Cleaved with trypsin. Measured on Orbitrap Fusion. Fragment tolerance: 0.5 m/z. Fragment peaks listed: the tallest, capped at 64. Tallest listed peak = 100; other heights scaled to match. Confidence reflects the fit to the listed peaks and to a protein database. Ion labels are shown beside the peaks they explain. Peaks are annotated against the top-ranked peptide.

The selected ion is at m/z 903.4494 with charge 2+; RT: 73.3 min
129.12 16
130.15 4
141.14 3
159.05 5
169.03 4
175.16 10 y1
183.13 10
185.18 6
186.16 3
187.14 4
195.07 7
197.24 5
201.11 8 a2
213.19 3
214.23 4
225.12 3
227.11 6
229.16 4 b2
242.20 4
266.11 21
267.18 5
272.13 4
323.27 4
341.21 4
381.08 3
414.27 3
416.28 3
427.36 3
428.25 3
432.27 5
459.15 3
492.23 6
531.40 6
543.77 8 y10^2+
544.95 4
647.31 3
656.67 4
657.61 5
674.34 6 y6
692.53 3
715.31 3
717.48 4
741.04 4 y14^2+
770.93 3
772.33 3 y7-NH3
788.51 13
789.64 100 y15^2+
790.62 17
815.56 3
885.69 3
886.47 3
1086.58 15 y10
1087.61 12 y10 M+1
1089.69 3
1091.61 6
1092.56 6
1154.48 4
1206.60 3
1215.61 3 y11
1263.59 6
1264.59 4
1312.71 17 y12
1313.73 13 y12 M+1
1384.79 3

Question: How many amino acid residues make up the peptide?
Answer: The peptide has 17 residues.

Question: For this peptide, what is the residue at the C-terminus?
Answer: Arginine, R.

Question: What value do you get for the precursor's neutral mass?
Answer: A neutral mass of 1804.884 Da follows from (m/z − 1.00728) × 2.

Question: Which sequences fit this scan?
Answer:
#1 DLPPAPEPLSDAEVAER | 98%